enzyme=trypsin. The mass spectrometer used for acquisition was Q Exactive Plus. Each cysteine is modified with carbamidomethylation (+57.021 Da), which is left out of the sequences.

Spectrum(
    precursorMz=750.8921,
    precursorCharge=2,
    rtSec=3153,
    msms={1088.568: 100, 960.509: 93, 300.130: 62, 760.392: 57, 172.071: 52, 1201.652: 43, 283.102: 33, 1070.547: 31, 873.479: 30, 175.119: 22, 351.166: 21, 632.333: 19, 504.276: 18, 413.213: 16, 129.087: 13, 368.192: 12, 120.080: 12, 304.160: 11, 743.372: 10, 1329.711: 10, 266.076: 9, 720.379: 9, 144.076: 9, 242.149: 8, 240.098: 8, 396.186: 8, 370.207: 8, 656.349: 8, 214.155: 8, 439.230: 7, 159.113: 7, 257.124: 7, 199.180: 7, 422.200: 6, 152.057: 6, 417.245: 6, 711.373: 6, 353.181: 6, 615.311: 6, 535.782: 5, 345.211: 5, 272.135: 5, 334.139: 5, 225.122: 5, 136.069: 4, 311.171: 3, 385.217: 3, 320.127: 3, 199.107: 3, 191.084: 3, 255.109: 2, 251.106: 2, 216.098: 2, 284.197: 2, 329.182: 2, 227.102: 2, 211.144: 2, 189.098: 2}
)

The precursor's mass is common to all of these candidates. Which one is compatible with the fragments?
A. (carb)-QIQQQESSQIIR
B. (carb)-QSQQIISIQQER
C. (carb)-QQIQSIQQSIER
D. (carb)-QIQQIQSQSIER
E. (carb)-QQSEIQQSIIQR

C, peptide (carb)-QQIQSIQQSIER. Ion matches (b and y): 6 for A, 6 for B, 14 for C, 10 for D and 5 for E.

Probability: 90%
Annotation: 144.076 = a1 | 172.071 = b1 | 175.119 = y1 | 214.155 = int QI-28 | 216.098 = int QS | 242.149 = int QI | 257.124 = int QQ | 272.135 = a2 | 283.102 = b2-17 | 300.130 = b2 | 304.160 = y2 | 311.171 = int IQS-18 | 329.182 = int IQS | 370.207 = int QIQ | 385.217 = a3 | 396.186 = b3-17 | 413.213 = b3 | 417.245 = y3 | 504.276 = y4 | 535.782 = y9-18(2+) | 615.311 = y5-17 | 632.333 = y5 | 656.349 = y11-18(2+) | 743.372 = y6-17 | 760.392 = y6 | 873.479 = y7 | 960.509 = y8 | 1070.547 = y9-18 | 1088.568 = y9 | 1201.652 = y10 | 1329.711 = y11